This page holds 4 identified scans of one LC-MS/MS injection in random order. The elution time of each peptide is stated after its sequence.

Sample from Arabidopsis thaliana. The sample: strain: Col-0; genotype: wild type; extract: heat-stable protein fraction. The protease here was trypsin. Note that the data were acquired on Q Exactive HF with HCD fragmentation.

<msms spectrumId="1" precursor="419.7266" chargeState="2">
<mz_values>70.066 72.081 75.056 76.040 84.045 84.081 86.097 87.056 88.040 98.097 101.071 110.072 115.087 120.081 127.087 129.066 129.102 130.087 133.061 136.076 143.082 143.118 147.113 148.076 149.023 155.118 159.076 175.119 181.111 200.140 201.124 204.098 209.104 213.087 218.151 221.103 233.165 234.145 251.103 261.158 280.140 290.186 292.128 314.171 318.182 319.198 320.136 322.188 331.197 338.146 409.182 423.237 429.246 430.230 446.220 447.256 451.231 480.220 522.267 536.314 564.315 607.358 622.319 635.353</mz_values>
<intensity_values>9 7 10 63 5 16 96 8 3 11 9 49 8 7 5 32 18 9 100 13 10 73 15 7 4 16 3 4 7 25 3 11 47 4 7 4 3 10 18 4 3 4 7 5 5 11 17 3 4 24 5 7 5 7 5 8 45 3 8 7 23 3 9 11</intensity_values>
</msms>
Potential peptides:
* HAELLAAGG | confident
Ion assignments: y1 = 76.040, y2 = 133.061, y3 = 204.098, b2 = 209.104, b3 = 338.146, b4 = 451.231, b5 = 564.315, b6 = 635.353, b6^2 = 318.182, b3-H2O = 320.136, a2 = 181.111, a4 = 423.237, a6 = 607.358, internal AG-CO = 101.071, internal AA-CO = 115.087, internal AG = 129.066, internal AA = 143.082, internal AEL = 314.171, E-H2O immonium = 84.045, L/I immonium = 86.097, H immonium = 110.072
tR = 29.9 min

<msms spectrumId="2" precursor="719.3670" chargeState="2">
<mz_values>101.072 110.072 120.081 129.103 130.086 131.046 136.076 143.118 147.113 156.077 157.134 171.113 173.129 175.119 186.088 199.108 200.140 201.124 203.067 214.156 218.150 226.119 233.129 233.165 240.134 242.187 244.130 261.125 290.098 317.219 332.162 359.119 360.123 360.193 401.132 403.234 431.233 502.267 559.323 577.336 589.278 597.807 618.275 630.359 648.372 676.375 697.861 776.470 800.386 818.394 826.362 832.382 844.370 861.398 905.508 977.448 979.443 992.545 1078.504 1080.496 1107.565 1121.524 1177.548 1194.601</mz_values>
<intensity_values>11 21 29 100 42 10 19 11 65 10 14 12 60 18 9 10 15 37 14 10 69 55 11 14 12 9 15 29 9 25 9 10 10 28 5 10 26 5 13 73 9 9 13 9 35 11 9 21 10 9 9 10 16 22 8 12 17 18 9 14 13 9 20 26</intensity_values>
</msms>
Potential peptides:
* (+43.01)-SLSDSEKAPYVAK | probable
Ion assignments: y1 = 147.113, y2 = 218.150, y3 = 317.219, y5 = 577.336, y6 = 648.372, y7 = 776.470, y8 = 905.508, y9 = 992.545, y10 = 1107.565, y11 = 1194.601, y11^2 = 597.807, b1 = 131.046, b2 = 244.130, b8 = 861.398, b10 = 1121.524, y1-H2O = 129.103, y1-NH3 = 130.086, y2-H2O = 200.140, y2-NH3 = 201.124, b2-H2O = 226.119, b8-NH3 = 844.370, internal VA-CO = 143.118, internal VA = 171.113, internal SD = 203.067, internal PY-CO = 233.129, internal PY = 261.125, internal SDS = 290.098, internal APY = 332.162, internal PYV = 360.193, internal APYV = 431.233, Y immonium = 136.076
tR = 37.8 min

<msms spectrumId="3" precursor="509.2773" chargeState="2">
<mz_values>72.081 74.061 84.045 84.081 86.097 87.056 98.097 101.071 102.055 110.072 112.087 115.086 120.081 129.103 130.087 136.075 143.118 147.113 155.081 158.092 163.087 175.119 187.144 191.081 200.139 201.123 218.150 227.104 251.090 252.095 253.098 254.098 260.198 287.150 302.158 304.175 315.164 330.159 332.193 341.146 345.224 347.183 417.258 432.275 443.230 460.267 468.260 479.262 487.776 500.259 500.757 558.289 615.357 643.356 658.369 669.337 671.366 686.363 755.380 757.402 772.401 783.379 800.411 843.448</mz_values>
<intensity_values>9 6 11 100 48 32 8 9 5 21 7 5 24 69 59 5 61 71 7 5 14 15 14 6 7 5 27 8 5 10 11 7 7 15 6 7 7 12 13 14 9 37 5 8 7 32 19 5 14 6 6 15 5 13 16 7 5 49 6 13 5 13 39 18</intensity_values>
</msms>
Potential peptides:
* (+43.01)-FRLPENAK | probable
Ion assignments: y1 = 147.113, y2 = 218.150, y3 = 332.193, y5 = 558.289, b1 = 191.081, b2 = 347.183, b3 = 460.267, b5 = 686.363, b6 = 800.411, y1-H2O = 129.103, y1-NH3 = 130.087, y2-H2O = 200.139, y2-NH3 = 201.123, y3-NH3 = 315.164, y4-H2O = 443.230, b2-NH3 = 330.159, b5-NH3 = 669.337, b6-NH3 = 783.379, a1 = 163.087, a3 = 432.275, a5 = 658.369, internal PE = 227.104, internal PEN = 341.146, E-H2O immonium = 84.045, K-NH3 immonium = 84.081, L/I immonium = 86.097, N immonium = 87.056, E immonium = 102.055, R-NH3 immonium = 112.087, F immonium = 120.081
tR = 42.1 min

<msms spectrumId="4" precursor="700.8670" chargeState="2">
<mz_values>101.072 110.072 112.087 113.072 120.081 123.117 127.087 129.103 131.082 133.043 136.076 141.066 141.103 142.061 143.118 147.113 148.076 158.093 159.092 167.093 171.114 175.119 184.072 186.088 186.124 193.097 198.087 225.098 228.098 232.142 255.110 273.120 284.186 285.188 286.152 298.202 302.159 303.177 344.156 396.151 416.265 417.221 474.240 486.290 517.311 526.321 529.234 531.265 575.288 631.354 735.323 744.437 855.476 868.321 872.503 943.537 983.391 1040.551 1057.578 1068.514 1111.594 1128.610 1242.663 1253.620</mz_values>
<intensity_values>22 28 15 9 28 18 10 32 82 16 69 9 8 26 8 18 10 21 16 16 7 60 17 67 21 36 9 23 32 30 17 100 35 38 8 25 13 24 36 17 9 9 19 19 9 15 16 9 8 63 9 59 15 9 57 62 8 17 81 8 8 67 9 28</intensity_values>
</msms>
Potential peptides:
* (+57.02)-TNANAQINTLAGR | probable
Ion assignments: y1 = 175.119, y2 = 232.142, y3 = 303.177, y4 = 416.265, y5 = 517.311, y6 = 631.354, y7 = 744.437, y8 = 872.503, y9 = 943.537, y10 = 1057.578, y11 = 1128.610, y12 = 1242.663, b2 = 273.120, b3 = 344.156, b5 = 529.234, y1-NH3 = 158.093, y3-NH3 = 286.152, y8-NH3 = 855.476, y10-NH3 = 1040.551, y11-NH3 = 1111.594, b2-H2O = 255.110, a1 = 131.082, internal NA = 186.088, Q immonium = 101.072, R-NH3 immonium = 112.087
tR = 36.5 min